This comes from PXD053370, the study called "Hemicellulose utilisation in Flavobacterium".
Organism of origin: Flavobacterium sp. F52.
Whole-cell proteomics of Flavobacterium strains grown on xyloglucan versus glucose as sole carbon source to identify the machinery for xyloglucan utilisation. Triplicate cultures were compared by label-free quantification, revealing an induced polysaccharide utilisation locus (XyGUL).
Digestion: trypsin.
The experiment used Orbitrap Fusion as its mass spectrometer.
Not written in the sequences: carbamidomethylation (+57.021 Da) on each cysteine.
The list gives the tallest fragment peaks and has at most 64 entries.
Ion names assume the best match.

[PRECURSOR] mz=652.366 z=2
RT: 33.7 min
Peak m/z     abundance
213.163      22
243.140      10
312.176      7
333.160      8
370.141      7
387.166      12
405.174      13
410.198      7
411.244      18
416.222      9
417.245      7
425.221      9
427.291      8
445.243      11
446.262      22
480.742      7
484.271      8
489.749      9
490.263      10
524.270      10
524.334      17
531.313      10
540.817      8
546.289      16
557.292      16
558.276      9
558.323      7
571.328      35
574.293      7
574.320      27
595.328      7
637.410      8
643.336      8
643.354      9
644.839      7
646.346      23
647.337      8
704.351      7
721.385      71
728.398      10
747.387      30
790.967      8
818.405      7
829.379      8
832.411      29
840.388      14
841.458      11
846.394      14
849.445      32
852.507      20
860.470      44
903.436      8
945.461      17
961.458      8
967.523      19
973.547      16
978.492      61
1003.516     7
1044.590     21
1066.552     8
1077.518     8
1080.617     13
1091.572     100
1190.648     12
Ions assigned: y4 (446.262), y5 (574.320), y6 (721.385), y7 (849.445), y7(2+) (425.221), y8 (978.492), y8(2+) (489.749), y9 (1091.572), y9(2+) (546.289), y10 (1190.648), b2 (213.163), y5-NH3 (557.292), y6-NH3 (704.351), y7-NH3 (832.411), y7-H2O(2+) (416.222), y8-NH3 (961.458), y8-H2O(2+) (480.742), b7-NH3 (841.458), parent-H2O(2+) (643.354)
Top hit: IVLEQFQEAVK
Match probability: 99%
Mods: none; Formula: C60H98N14O18; Monoisotopic mass: 1302.7184 Da; Backbone bonds with an ion: 7 of 10; Neutral mass: 1302.717 Da